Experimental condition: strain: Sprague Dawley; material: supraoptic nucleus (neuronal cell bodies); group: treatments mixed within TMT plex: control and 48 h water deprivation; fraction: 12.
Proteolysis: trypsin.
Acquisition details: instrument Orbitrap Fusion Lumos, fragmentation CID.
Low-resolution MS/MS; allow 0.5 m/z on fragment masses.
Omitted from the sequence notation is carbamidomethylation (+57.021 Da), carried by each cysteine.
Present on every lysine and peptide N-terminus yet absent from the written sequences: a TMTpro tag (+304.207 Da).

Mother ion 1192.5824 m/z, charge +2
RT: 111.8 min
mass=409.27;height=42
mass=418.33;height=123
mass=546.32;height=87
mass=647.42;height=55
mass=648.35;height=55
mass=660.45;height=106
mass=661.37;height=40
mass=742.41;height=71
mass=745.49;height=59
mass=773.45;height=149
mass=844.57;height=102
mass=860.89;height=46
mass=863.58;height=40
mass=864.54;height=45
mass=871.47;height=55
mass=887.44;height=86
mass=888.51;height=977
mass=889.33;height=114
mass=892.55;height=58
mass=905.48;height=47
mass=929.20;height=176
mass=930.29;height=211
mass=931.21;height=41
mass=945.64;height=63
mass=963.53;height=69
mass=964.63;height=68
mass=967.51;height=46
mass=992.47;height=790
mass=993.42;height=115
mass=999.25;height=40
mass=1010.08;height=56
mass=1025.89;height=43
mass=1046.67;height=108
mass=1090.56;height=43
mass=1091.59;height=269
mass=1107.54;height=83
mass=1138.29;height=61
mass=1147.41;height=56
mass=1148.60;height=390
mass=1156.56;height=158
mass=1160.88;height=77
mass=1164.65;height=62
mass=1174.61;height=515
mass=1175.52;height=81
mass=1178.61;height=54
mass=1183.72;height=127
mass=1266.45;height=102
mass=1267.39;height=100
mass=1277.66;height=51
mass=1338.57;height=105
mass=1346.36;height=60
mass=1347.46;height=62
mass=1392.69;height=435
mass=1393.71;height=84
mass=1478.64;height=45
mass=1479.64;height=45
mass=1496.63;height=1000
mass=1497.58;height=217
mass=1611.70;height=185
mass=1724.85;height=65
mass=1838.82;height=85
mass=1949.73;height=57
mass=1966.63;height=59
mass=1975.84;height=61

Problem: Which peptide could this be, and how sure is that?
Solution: LQNLDGTCADSYSFVFSR (confident)

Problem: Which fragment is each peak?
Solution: 409.27 = y3, 418.33 = b1, 546.32 = b2, 660.45 = b3, 661.37 = b3 13C, 742.41 = y6, 745.49 = a4, 773.45 = b4, 871.47 = b5-17, 887.44 = y7-18, 888.51 = b5, 889.33 = b5 13C, 905.48 = y7, 945.64 = b6, 992.47 = y8, 993.42 = y8 13C, 1046.67 = b7, 1090.56 = y9-17, 1107.54 = y9, 1183.72 = precursor-18^2+, 1277.66 = b9, 1338.57 = y11, 1392.69 = b10, 1393.71 = b10 13C, 1478.64 = y13-18, 1496.63 = y13, 1497.58 = y13 13C, 1611.70 = y14, 1724.85 = y15, 1838.82 = y16, 1975.84 = b15

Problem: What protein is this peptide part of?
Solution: Retinol-binding protein 4 (Rbp4, P04916), residues 140 to 157.

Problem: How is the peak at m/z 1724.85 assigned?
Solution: Peak m/z 1724.85 -> y15: the last 15 residues (LDGTCADSYSFVFSR), charge 1+.